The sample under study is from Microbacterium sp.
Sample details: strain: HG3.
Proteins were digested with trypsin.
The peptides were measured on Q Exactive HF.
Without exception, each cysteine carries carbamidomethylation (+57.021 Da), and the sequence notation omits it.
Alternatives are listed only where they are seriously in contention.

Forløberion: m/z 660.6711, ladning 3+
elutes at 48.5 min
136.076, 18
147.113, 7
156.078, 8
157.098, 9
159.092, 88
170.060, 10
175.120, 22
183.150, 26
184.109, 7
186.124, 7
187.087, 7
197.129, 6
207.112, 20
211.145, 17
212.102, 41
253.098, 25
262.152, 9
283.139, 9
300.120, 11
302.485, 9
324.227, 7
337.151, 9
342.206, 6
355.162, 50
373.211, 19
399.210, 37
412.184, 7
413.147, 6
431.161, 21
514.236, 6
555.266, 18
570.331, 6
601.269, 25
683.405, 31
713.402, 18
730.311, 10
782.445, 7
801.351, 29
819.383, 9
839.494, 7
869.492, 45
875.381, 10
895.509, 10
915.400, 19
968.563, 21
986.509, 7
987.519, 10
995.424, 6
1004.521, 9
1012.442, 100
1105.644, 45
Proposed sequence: GVGKDLLWVPNAESDSRH
Assignment confidence: 99%
PTMs: none
Calculated monoisotopic mass: 1978.9861 Da
Explained intensity: 54%
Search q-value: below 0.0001
Measured neutral mass: 1978.991 Da
Order taken from the database: G1-V2, G3-L6, S16-R17
What each peak is: 1012.442: y9, 159.092: imm. W, 869.492: b8, 212.102: int PN, 399.210: y3, 683.405: b7, 801.351: y7, 601.269: y5, 968.563: b9, 915.400: y8, 730.311: y6, 283.139: int PNA, 157.098: b2, 156.078: y1, 412.184: int PNAE, 186.124: a3, 184.109: int PN-CO, 995.424: y9-NH3, 342.206: b7²⁺, 570.331: b6, 197.129: int VP, 514.236: y4